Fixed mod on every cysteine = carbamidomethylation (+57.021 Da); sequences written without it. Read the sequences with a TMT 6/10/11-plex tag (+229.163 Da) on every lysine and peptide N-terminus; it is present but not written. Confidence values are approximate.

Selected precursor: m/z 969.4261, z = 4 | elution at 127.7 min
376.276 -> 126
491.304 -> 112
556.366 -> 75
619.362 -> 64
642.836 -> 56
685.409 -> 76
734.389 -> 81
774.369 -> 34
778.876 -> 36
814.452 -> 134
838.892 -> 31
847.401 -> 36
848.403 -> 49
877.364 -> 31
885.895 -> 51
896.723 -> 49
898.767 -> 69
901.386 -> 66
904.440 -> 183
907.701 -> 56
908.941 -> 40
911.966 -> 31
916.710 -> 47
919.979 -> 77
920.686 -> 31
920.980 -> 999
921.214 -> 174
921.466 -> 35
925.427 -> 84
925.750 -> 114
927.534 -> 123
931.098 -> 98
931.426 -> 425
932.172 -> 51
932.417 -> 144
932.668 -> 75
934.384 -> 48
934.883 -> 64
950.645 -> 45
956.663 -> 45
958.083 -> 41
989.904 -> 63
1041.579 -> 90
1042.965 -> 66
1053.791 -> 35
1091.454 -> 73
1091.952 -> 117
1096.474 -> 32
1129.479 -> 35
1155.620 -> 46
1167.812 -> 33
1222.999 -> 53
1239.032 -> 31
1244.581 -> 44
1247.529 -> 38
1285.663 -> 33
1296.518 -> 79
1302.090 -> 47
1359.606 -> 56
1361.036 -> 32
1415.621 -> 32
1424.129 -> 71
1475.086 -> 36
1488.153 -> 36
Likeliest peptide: NIVEELNNEM[+15.9949]DFWQNDHIDDEQS[+79.9663]DQDK (0.99)
Molecular formula: C154[13C]8H243N40[15N]2O64PS | Calculated monoisotopic mass: 3873.6719 Da | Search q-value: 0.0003 | Protein's organism: Plasmodium falciparum | Precursor neutral mass: 3873.675 Da | Order not shown by the fragments: N1-V3, E9-F12, W13-Q14, D16-Q22
Peaks accounted for: 376.276 (y1) | 491.304 (y2) | 556.366 (b3) | 619.362 (y3) | 685.409 (b4) | 734.389 (y4) | 814.452 (b5) | 877.364 (y12 2+) | 901.386 (y5) | 927.534 (b6) | 934.384 (y13 2+) | 934.883 (y13 2+ 13C) | 989.904 (y14-NH3 2+) | 1041.579 (b7) | 1091.454 (y15 2+) | 1091.952 (y15 2+ 13C) | 1155.620 (b8)

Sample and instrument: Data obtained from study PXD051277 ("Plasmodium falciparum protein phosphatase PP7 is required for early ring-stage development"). The sample material stems from Plasmodium falciparum 3D7. The sample: strain: 3D7 DiCre PP7-HA:loxP; material: schizonts (saponin-lysed parasite pellet); medium: RPMI 1640 with Albumax II in human erythrocytes; extract: SMOAC phosphopeptide enrichment, basic reversed-phase fractionation; tmt channels: vehicle (DMSO) vs rapamycin-induced PP7 disruption, 5 each; fraction: fraction 4. Proteolysis: trypsin. Run on Orbitrap Eclipse, fragmented with CID.